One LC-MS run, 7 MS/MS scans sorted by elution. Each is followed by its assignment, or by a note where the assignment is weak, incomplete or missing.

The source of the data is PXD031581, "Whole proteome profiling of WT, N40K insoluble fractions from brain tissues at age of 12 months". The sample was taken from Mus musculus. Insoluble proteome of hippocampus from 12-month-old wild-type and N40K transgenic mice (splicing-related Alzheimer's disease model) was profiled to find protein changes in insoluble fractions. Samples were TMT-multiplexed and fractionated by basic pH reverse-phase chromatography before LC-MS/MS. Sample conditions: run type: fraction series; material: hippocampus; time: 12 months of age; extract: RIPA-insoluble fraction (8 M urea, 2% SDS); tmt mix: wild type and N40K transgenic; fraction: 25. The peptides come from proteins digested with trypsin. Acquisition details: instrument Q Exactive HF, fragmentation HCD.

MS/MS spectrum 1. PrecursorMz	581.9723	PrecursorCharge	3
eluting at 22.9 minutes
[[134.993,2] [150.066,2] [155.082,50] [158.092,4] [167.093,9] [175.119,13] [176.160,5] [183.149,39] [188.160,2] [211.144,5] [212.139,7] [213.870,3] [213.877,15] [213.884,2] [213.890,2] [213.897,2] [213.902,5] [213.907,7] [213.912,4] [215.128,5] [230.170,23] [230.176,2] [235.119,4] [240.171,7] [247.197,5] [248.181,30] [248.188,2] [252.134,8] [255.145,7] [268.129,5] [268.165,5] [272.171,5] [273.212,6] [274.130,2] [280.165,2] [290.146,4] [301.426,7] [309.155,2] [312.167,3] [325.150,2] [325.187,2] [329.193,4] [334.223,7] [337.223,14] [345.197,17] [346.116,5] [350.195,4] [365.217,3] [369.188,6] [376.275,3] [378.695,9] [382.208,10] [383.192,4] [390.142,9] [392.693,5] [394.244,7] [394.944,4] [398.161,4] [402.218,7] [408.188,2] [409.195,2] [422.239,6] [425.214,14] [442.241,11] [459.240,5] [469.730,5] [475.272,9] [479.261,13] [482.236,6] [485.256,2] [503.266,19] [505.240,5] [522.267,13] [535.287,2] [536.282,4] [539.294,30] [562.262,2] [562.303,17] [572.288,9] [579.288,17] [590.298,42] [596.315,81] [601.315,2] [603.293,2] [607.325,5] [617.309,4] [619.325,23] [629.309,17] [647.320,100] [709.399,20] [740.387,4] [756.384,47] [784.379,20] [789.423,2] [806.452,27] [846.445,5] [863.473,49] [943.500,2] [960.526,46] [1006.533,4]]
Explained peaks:
* 175.119 = y(1)
* 272.171 = y(2)
* 329.193 = y(3)
* 442.241 = y(4)
* 539.294 = y(5)
* 596.315 = y(6)
* 709.399 = y(7)
* 806.452 = y(8)
* 863.473 = y(9)
* 960.526 = y(10)
* 345.197 = b(1)
* 402.218 = b(2)
* 503.266 = b(3)
* 590.298 = b(4)
* 647.320 = b(5)
* 784.379 = b(6)
* 392.693 = b(6)^2
* 469.730 = b(8)^2
* 158.092 = y(1)-NH3
* 255.145 = y(2)-NH3
* 312.167 = y(3)-NH3
* 425.214 = y(4)-NH3
* 522.267 = y(5)-NH3
* 579.288 = y(6)-NH3
* 290.146 = y(6)-NH3^2
* 789.423 = y(8)-NH3
* 846.445 = y(9)-NH3
* 943.500 = y(10)-NH3
* 485.256 = b(3)-H2O
* 572.288 = b(4)-H2O
* 629.309 = b(5)-H2O
* 475.272 = a(3)
* 562.303 = a(4)
* 619.325 = a(5)
* 756.384 = a(6)
* 155.082 = int(PG)
* 183.149 = int(PI-CO)
* 211.144 = int(PI)
* 235.119 = int(HP)
* 252.134 = int(PGP)
* 268.129 = int(GPP[+15.9949])
* 268.165 = int(GPI)
* 325.150 = int(GPP[+15.9949]G)
* 325.187 = int(GPIG)
* 365.217 = int(PGPI)
* 422.239 = int(PGPIG)
* 535.287 = int(PIGPP[+15.9949]G)
* 230.170 = intact tag
Best hit: [+229.1629]-DGTSGHPGPIGPP[+15.9949]GPR (moderate, 75%) / something else (very low, 25%)

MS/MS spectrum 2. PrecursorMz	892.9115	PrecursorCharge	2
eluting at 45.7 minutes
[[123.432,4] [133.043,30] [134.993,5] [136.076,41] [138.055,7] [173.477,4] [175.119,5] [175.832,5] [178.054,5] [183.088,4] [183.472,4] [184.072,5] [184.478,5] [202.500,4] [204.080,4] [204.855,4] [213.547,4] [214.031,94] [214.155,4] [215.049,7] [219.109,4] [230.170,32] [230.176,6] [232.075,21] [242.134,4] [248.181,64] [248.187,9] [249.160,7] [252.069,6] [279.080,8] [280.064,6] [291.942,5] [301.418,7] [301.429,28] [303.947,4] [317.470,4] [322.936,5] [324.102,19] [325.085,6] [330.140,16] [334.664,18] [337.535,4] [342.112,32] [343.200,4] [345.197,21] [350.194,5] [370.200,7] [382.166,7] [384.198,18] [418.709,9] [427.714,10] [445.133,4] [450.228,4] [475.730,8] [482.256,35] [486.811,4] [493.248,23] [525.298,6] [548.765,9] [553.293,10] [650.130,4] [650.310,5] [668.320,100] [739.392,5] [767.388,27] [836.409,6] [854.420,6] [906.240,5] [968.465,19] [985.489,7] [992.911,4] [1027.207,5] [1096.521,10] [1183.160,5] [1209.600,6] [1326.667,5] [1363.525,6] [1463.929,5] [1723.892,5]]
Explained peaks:
* 342.112 = y(2)
* 345.197 = b(1)
* 482.256 = b(2)
* 553.293 = b(3)
* 668.320 = b(4)
* 767.388 = b(5)
* 854.420 = b(6)
* 427.714 = b(6)^2
* 968.465 = b(7)
* 1096.521 = b(8)
* 548.765 = b(8)^2
* 1209.600 = b(9)
* 324.102 = y(2)-H2O
* 650.310 = b(4)-H2O
* 836.409 = b(6)-H2O
* 418.709 = b(6)-H2O^2
* 475.730 = b(7)-H2O^2
* 525.298 = a(3)
* 739.392 = a(5)
* 330.140 = int(SNQ)
* 133.043 = imm C(cam)
* 136.076 = imm Y
* 230.170 = intact tag
Best hit: [+229.1629]-DHADVSNQLYAC[+57.0215]Y (very high, 99%)
PTMs: a TMT 6/10/11-plex tag on the N-terminus and carbamidomethylation on C12
Precursor mass error: +2.6 ppm
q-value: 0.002
Cleavage: one end was not made by the enzyme

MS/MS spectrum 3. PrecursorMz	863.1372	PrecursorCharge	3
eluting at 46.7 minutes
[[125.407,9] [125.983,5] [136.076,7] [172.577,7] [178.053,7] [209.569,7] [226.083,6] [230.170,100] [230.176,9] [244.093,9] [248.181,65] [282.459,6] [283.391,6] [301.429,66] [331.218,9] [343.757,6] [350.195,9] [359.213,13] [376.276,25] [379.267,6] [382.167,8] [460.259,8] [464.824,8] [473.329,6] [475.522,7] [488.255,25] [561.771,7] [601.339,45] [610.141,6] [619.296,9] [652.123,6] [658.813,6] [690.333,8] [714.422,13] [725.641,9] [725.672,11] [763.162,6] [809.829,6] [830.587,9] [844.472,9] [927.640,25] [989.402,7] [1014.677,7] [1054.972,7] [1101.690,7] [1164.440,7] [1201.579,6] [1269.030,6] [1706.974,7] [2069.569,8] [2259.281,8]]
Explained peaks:
* 376.276 = y(1)
* 830.587 = y(3)
* 927.640 = y(4)
* 1014.677 = y(5)
* 359.213 = b(1)
* 488.255 = b(2)
* 601.339 = b(3)
* 714.422 = b(4)
* 1201.579 = b(8)
* 331.218 = a(1)
* 460.259 = a(2)
* 230.170 = intact tag
Best hit: [+229.1629]-EELLENEDEQNSPPK[+229.1629]K[+229.1629] via the M+1 peak (very high, 98%)
PTMs: a TMT 6/10/11-plex tag on the N-terminus, a TMT 6/10/11-plex tag on K15 and a TMT 6/10/11-plex tag on K16
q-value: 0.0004

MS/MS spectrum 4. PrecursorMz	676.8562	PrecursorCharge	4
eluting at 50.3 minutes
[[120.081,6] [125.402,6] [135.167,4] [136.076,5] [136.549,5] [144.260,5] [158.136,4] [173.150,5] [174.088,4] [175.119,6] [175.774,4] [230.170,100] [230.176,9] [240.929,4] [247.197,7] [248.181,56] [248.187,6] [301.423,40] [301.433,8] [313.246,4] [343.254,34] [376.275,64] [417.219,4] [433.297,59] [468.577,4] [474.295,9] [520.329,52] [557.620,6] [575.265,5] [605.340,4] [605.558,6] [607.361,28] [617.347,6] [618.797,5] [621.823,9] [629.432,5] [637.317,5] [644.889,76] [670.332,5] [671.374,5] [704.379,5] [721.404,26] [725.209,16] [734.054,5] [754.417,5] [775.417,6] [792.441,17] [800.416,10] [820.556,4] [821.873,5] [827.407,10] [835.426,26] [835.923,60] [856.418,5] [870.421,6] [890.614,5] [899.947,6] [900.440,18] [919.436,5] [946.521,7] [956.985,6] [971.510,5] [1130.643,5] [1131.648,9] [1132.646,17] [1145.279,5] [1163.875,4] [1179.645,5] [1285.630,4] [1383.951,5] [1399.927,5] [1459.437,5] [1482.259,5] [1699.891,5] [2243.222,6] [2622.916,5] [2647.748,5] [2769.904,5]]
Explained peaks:
* 376.275 = y(1)
* 433.297 = y(2)
* 520.329 = y(3)
* 607.361 = y(4)
* 721.404 = y(5)
* 792.441 = y(6)
* 971.510 = b(6)
* 621.823 = b(8)^2
* 835.923 = b(12)^2
* 557.620 = b(12)^3
* 900.440 = b(13)^2
* 956.985 = b(14)^2
* 704.379 = y(5)-NH3
* 775.417 = y(6)-NH3
* 827.407 = b(12)-NH3^2
* 230.170 = intact tag
Best hit: [+229.1629]-RQ[+0.9840]AQQERDELADEIANSSGK[+229.1629] (very low, 25%) / [+229.1629]-RQAQQ[+0.9840]ERDELADEIANSSGK[+229.1629] (very low, 25%) / [+229.1629]-RQAQ[+0.9840]QERDELADEIANSSGK[+229.1629] (very low, 20%) / [+229.1629]-R[+0.9840]QAQQERDELADEIANSSGK[+229.1629] (very low, 15%) / something else (very low, 15%)

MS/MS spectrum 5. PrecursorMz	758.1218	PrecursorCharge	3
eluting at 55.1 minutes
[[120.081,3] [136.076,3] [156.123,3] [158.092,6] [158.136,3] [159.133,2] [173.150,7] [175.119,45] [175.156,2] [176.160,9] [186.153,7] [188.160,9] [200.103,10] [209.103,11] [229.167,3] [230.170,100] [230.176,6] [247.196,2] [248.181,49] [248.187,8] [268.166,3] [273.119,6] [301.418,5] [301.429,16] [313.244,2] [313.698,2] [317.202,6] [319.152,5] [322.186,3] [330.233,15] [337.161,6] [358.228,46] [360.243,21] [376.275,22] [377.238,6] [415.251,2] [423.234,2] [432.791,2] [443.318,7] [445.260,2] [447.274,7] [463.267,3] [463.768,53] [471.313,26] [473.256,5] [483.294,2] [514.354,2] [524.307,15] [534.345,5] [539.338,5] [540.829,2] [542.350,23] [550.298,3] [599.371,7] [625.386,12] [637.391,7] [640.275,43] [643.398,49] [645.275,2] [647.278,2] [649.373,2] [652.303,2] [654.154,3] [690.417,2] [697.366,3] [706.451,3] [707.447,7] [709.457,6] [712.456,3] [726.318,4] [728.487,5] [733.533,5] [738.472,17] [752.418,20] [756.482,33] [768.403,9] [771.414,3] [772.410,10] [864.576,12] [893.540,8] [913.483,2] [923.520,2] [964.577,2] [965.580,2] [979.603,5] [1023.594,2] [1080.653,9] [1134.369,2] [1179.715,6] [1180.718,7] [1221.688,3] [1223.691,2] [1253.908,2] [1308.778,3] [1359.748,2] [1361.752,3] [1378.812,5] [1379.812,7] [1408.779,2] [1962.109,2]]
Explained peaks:
* 376.275 = y(1)
* 733.533 = y(2)
* 864.576 = y(3)
* 432.791 = y(3)^2
* 979.603 = y(4)
* 1080.653 = y(5)
* 540.829 = y(5)^2
* 1179.715 = y(6)
* 1378.812 = y(8)
* 358.228 = b(1)
* 471.313 = b(2)
* 542.350 = b(3)
* 643.398 = b(4)
* 756.482 = b(5)
* 893.540 = b(6)
* 447.274 = b(6)^2
* 964.577 = b(7)
* 625.386 = b(4)-H2O
* 738.472 = b(5)-H2O
* 330.233 = a(1)
* 443.318 = a(2)
* 514.354 = a(3)
* 728.487 = a(5)
* 322.186 = int(LHA)
* 337.161 = int(HAQ)
* 423.234 = int(ATLH)
* 230.170 = intact tag
* 965.580 = b(7) iso1
* 1180.718 = y(6) iso1
* 1379.812 = y(8) iso1
Best hit: [+229.1629]-QIATLHAQVTDMK[+229.1629]K[+229.1629] via the M+1 peak (very high, 99%)
PTMs: a TMT 6/10/11-plex tag on the N-terminus, a TMT 6/10/11-plex tag on K13 and a TMT 6/10/11-plex tag on K14
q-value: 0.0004

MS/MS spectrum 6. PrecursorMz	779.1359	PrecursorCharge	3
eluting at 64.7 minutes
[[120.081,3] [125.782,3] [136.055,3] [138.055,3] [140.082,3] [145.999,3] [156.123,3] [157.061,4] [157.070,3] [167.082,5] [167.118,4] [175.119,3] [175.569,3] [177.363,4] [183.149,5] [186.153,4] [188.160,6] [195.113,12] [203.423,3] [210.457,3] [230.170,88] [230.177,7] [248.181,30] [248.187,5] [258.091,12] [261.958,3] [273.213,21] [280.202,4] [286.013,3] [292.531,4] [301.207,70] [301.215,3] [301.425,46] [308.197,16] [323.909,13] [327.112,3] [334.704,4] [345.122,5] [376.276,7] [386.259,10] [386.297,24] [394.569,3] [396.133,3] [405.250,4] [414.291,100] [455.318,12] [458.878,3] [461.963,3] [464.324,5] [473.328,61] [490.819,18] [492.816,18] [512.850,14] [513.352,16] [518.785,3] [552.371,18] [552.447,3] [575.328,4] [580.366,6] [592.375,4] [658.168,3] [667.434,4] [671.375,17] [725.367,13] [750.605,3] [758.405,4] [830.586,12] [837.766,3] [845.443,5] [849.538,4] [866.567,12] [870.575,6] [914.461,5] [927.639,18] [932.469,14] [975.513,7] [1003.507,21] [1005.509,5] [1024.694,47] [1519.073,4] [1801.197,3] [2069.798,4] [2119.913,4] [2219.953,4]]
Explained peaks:
* 376.276 = y(1)
* 473.328 = y(2)
* 830.586 = y(3)
* 927.639 = y(4)
* 464.324 = y(4)^2
* 1024.694 = y(5)
* 512.850 = y(5)^2
* 301.207 = b(1)
* 414.291 = b(2)
* 671.375 = b(4)
* 758.405 = b(5)
* 845.443 = b(6)
* 932.469 = b(7)
* 1003.507 = b(8)
* 455.318 = y(2)-H2O
* 914.461 = b(7)-H2O
* 273.213 = a(1)
* 386.297 = a(2)
* 975.513 = a(8)
* 167.118 = int(PP-CO)
* 195.113 = int(PP)
* 258.091 = int(PC[+57.0215])
* 308.197 = int(PPL)
* 327.112 = int(PC[+57.0215]S-H2O)
* 345.122 = int(PC[+57.0215]S)
* 405.250 = int(PPLP)
* 552.371 = int(PPK[+229.1629])
* 230.170 = intact tag
* 513.352 = y(5)^2 iso1
Best hit: [+229.1629]-AIPC[+57.0215]SSSAPPLPPK[+229.1629]PK[+229.1629] via the M+1 peak (very high, 99%)
PTMs: a TMT 6/10/11-plex tag on the N-terminus, carbamidomethylation on C4, a TMT 6/10/11-plex tag on K14 and a TMT 6/10/11-plex tag on K16
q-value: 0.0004

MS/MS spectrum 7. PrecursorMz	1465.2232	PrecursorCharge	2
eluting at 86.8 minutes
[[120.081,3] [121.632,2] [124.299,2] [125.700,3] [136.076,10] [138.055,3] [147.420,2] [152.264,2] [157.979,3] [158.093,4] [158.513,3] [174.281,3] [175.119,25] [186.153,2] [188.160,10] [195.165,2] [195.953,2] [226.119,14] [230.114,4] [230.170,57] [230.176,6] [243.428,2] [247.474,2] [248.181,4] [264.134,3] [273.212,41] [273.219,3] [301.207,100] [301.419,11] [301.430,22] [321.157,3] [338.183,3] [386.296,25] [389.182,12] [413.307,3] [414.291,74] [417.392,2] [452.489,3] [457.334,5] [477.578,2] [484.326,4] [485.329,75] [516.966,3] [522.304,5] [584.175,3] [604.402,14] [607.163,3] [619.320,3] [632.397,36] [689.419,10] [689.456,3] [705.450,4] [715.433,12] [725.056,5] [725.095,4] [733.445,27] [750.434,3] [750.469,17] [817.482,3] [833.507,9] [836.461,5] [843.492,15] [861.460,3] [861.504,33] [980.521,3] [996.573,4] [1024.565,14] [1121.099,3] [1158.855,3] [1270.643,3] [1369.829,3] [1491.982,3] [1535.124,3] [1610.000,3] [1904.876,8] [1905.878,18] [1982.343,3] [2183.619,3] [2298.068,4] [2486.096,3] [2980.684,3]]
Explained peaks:
* 175.119 = y(1)
* 338.183 = y(2)
* 522.304 = y(4)
* 836.461 = y(7)
* 980.521 = y(9)
* 1904.876 = y(17)
* 301.207 = b(1)
* 414.291 = b(2)
* 485.329 = b(3)
* 632.397 = b(4)
* 733.445 = b(5)
* 861.504 = b(6)
* 1024.565 = b(7)
* 158.093 = y(1)-NH3
* 321.157 = y(2)-NH3
* 619.320 = y(5)-NH3
* 715.433 = b(5)-H2O
* 843.492 = b(6)-H2O
* 273.212 = a(1)
* 386.296 = a(2)
* 457.334 = a(3)
* 604.402 = a(4)
* 705.450 = a(5)
* 833.507 = a(6)
* 996.573 = a(7)
* 226.119 = int(PQ)
* 230.114 = int(TQ)
* 389.182 = int(QYP)
* 120.081 = imm F
* 136.076 = imm Y
* 230.170 = intact tag
* 1905.878 = y(17) iso1
Best hit: [+229.1629]-AIAFTQYPQYSC[+57.0215]STTGSSLNAIYR via the M+1 peak (high, 90%) / [+229.1629]-AIAFTQYPQ[+0.9840]YSC[+57.0215]STTGSSLNAIYR (very low, 10%)
PTMs: a TMT 6/10/11-plex tag on the N-terminus and carbamidomethylation on C12
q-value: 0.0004